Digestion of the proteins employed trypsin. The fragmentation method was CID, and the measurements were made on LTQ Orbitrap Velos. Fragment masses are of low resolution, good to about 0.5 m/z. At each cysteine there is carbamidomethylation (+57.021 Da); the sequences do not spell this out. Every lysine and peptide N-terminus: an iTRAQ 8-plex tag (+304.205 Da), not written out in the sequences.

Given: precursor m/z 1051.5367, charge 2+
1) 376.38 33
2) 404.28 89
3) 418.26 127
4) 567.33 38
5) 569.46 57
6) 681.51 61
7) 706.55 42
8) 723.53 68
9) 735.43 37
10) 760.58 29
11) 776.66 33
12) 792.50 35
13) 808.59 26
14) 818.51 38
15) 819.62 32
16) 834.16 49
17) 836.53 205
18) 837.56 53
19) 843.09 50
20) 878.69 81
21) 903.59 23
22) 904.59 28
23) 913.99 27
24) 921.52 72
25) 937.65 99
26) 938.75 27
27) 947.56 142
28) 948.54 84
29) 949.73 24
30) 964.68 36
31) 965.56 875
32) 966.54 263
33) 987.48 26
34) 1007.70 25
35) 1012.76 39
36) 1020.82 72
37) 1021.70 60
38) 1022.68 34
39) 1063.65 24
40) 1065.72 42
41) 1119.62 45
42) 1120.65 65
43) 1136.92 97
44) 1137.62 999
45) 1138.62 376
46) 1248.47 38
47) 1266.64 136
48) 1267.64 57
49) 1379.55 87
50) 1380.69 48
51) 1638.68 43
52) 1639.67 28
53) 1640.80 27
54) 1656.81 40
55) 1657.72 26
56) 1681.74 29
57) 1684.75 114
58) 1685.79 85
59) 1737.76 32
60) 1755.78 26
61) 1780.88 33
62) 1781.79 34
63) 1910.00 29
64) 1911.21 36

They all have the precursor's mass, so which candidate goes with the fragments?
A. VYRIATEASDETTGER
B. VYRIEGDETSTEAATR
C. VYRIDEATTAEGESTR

B
In terms of matched b and y ions, the counts are 10 for A, 18 for B and 9 for C.

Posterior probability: 99%
Labelled peaks:
a(1): 376.38
b(1): 404.28
y(4): 418.26
b(2): 567.33
y(11)++: 569.46
b(3)-NH3: 706.55
b(3): 723.53
y(7): 735.43
a(4): 808.59
b(4) or y(8): 836.53
b(13)++: 878.69
a(5): 937.65
b(5)-H2O: 947.56
y(9) or b(5): 965.56
b(7)-NH3: 1120.65
y(11) or b(7): 1137.62
y(12) or b(8): 1266.64
y(13): 1379.55
y(13) M+1: 1380.69
a(12): 1656.81
y(15)-NH3: 1681.74
b(12): 1684.75
b(12) M+1: 1685.79
b(13)-H2O: 1737.76
b(13): 1755.78
b(15)-H2O: 1910.00